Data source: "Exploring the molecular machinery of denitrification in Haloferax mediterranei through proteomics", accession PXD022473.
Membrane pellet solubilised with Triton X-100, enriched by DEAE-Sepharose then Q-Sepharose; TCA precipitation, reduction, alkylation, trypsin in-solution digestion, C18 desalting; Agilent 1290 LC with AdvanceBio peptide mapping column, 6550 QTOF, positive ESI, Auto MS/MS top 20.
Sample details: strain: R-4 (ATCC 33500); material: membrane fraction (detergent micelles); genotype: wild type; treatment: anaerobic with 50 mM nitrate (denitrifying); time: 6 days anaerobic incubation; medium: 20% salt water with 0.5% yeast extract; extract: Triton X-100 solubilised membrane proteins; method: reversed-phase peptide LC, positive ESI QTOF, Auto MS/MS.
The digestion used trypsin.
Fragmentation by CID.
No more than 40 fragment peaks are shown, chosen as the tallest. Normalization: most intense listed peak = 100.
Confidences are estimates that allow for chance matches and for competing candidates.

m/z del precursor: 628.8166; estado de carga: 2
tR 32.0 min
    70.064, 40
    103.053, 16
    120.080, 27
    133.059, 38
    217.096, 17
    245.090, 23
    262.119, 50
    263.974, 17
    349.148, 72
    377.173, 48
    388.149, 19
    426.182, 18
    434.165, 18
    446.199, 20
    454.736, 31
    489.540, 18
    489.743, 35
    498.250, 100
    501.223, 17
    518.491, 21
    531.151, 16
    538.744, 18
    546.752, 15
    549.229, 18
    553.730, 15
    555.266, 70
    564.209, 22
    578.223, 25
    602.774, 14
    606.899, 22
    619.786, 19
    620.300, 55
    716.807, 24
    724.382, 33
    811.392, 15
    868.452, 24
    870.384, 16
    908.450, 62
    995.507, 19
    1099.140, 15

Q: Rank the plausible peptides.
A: FNSPSPHLSDR, probable, 90%

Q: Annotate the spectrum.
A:
m/z 70.064: P immonium
m/z 120.080: F immonium
m/z 245.090: b2-NH3
m/z 262.119: b2
m/z 349.148: b3
m/z 377.173: y3
m/z 446.199: b4
m/z 454.736: y8(2+)
m/z 489.743: y9-NH3(2+)
m/z 498.250: y9(2+)
m/z 546.752: y10-NH3(2+)
m/z 555.266: y10(2+)
m/z 619.786: precursor-H2O(2+)
m/z 620.300: precursor-NH3(2+)
m/z 724.382: y6
m/z 811.392: y7
m/z 908.450: y8
m/z 995.507: y9

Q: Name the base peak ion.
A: At m/z 498.250 the ion is y9(2+), which denotes the last 9 residues (SPSPHLSDR), charge 2+.

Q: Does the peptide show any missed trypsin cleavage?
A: Missed sites: 0.

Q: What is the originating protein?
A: Abhydrolase domain-containing 18 (HFX_1776, I3R5H1), residues 207 to 217; it is shared, with other genes numbering 1.